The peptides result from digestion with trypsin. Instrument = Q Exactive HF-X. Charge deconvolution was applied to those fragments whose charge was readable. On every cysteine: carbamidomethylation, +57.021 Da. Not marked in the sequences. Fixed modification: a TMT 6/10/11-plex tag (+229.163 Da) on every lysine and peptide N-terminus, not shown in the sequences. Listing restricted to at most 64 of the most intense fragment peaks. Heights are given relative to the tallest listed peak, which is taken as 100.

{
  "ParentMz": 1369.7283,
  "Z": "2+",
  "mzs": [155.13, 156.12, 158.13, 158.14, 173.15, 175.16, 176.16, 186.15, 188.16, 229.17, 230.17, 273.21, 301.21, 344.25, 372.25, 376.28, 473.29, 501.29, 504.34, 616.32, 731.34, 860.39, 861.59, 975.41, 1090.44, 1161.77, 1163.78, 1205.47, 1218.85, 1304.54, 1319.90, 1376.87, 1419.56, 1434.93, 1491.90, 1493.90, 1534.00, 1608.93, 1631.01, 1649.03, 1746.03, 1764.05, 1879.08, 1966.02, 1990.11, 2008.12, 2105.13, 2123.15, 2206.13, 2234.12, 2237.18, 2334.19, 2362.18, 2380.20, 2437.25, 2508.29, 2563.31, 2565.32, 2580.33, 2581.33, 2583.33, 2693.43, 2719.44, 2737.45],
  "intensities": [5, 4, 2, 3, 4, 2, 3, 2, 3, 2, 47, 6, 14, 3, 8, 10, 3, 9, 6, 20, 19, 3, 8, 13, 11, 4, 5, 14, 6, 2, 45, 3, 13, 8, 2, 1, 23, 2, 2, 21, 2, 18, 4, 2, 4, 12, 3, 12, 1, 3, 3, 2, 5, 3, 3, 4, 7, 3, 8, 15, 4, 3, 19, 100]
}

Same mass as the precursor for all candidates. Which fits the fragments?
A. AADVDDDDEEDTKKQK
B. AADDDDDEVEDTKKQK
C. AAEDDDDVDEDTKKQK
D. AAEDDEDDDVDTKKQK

Option: D; peptide: AAEDDEDDDVDTKKQK. A count of matched b and y ions gives 10 for A, 10 for B, 15 for C and 23 for D.

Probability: 0.99
What each peak is: whole tag at 230.17 | a1 at 273.21 | b1 at 301.21 | a2 at 344.25 | b2 at 372.25 | y1 at 376.28 | a3 at 473.29 | b3 at 501.29 | y2 at 504.34 | b4 at 616.32 | b5 at 731.34 | b6 at 860.39 | y3 at 861.59 | b7 at 975.41 | b8 at 1090.44 | b9 at 1205.47 | y4 at 1218.85 | b10 at 1304.54 | y5 at 1319.90 | b11 at 1419.56 | y6 at 1434.93 | y7 at 1534.00 | y8-H2O at 1631.01 | y8 at 1649.03 | y9-H2O at 1746.03 | y9 at 1764.05 | y10 at 1879.08 | y11-H2O at 1990.11 | y11 at 2008.12 | y12-H2O at 2105.13 | y12 at 2123.15